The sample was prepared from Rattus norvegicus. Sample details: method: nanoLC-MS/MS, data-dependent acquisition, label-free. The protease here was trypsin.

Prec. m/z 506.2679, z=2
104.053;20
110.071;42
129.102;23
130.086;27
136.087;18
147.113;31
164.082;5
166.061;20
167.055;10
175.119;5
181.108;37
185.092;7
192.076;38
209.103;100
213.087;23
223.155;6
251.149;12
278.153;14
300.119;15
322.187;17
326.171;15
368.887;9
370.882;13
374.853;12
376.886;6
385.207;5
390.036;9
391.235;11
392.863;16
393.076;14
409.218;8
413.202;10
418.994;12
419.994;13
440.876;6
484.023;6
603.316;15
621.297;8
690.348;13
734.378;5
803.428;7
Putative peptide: AHLSPDLMK
Match probability: 0.99
Lower-ranked matches: -
Modified residues: none
Precursor mass error: -0.6 ppm
Intensity explained: 68%
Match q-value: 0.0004
Neutral mass: 1010.521 Da
Assignments: 104.053: Imm-M; 110.071: Imm-H; 129.102: y1-18; 130.086: y1-17; 147.113: y1; 181.108: a2; 185.092: int. SP; 209.103: b2; 213.087: int. PD; 223.155: int. HL-28; 251.149: int. HL; 278.153: y2; 300.119: int. SPD; 322.187: b3; 326.171: int. PDL; 391.235: y3; 409.218: b4; 413.202: int. LSPD; 603.316: y5; 621.297: b6; 690.348: y6; 734.378: b7; 803.428: y7